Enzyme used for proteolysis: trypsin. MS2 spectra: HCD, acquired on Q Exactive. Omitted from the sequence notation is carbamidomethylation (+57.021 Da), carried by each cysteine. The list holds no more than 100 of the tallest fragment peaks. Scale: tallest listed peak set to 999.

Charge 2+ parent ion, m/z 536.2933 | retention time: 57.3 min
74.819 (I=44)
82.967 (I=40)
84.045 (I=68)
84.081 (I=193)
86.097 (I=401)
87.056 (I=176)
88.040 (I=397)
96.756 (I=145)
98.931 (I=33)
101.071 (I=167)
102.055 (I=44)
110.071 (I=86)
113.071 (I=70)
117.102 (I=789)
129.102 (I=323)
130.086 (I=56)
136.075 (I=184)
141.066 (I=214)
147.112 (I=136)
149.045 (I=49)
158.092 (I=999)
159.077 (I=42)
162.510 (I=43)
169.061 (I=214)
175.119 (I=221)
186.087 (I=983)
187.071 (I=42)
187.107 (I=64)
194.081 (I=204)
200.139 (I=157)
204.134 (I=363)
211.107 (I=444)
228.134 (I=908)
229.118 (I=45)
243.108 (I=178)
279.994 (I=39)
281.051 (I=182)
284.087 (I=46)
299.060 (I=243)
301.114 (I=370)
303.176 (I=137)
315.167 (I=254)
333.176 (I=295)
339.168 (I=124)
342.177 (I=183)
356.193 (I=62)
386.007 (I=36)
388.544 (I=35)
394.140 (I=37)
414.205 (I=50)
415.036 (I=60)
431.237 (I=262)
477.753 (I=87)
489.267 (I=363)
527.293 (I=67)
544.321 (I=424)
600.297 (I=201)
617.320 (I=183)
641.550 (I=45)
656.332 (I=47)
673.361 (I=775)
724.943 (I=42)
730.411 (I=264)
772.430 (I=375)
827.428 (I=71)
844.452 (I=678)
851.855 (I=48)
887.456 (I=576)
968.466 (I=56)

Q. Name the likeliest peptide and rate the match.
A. VQNLQGVEGK
Reliability: firm

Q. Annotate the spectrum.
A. {"b_2": 228.134, "y_8": 844.452, "b_2-NH3": 211.107, "imm. L/I": 86.097, "y_5": 489.267, "y_2": 204.134, "y_1-H2O": 129.102, "y_3": 333.176, "y_7": 730.411, "y_3-H2O": 315.167, "y_6-NH3": 600.297, "imm. K-NH3": 84.081, "b_3": 342.177, "y_6": 617.320, "imm. N": 87.056, "imm. Q": 101.071, "a_2": 200.139, "y_1": 147.112, "y_9-H2O(2+)": 477.753, "y_8-NH3": 827.428, "imm. E-H2O": 84.045, "precursor-H2O(2+)": 527.293, "y_2-NH3": 187.107, "internal QNL": 356.193, "y_1-NH3": 130.086, "imm. E": 102.055}
Looks chimeric with: NADVELQQR, 2+, precursor 536.77. Ions: y_1 175.119, b_2 186.087, b_3 301.114, y_2 303.176, y_3 431.237, y_4 544.321, y_5 673.361, y_6 772.430, y_7 887.456